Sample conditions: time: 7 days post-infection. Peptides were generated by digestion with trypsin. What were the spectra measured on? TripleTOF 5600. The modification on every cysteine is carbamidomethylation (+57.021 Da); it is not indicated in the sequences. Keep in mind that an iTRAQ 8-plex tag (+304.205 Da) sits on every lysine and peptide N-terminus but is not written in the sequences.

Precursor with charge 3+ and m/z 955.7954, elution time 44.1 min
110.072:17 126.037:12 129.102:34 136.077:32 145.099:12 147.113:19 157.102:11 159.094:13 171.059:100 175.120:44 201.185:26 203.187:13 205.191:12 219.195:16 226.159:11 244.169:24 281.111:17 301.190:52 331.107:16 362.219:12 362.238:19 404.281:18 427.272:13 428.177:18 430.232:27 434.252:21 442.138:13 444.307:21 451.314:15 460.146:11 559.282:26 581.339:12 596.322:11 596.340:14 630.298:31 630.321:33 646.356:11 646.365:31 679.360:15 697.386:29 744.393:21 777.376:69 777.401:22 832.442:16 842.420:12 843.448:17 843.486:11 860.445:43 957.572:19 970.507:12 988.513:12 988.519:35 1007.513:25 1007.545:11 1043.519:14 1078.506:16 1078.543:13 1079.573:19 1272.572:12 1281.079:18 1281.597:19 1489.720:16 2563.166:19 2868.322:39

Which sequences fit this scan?
- GSFTYFAPSNEAWDNLDSDIRR: 0.99

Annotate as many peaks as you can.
[(175.120, "y1"), (860.445, "b5"), (988.519, "y8"), (136.077, "Y immonium"), (646.365, "y5"), (697.386, "b4"), (1007.513, "b6"), (444.307, "y3"), (362.238, "b1"), (428.177, "internal-PSNE"), (1489.720, "y12"), (679.360, "b4-H2O"), (596.340, "b3"), (159.094, "W immonium"), (1078.543, "b7"), (427.272, "y3-NH3"), (842.420, "b5-H2O"), (970.507, "y8-H2O"), (1272.572, "y10-NH3")]

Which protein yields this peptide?
Periostin (POSTN, A0ABI7ZPA9), residues 130 to 151.